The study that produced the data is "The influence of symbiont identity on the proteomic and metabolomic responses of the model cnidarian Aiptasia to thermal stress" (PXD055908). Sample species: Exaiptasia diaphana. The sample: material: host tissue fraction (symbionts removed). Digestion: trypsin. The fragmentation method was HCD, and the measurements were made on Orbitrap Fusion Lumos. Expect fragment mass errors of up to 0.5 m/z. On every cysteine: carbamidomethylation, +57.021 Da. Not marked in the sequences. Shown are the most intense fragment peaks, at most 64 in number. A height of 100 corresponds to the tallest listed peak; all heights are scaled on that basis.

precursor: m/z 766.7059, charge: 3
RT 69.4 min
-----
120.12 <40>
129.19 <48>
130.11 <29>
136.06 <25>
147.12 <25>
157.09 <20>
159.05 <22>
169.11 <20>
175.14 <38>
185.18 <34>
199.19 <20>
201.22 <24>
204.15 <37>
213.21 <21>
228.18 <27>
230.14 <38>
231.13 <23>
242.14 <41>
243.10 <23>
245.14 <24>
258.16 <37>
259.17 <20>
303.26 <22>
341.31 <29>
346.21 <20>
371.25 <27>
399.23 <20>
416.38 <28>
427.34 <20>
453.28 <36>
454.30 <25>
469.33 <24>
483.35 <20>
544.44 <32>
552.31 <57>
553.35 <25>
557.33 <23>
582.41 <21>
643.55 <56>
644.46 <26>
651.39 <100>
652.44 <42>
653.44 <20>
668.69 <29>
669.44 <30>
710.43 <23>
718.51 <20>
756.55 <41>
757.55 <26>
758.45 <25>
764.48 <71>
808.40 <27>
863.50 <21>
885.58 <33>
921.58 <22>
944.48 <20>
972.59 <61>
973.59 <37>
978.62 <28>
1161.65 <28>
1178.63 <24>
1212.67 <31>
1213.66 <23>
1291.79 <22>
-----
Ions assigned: 120.12 [imm. F], 136.06 [imm. Y], 157.09 [a2 or y1-H2O], 159.05 [imm. W], 175.14 [y1], 185.18 [b2], 242.14 [b3], 399.23 [a5], 427.34 [b5], 453.28 [y3], 552.31 [y4], 553.35 [y4 iso1], 557.33 [b6-NH3], 651.39 [y5], 652.44 [y5 iso1], 669.44 [y11²⁺], 718.51 [b13²⁺], 764.48 [y6], 863.50 [y7], 944.48 [b9-NH3], 978.62 [y8]
Likeliest peptide: ALGNAFSNWETEDVIVVYDR (almost certain, 99%)
PTMs: none
Formula: C103H152N26O34
Monoisotopic mass: 2297.0964 Da
Precursor mass error: -0.2 ppm
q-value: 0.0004
Observed mass: 2297.096 Da
Stretches of unproven order: A1-L2, N4-A5, F6-W9, E10-E12, Y18-D19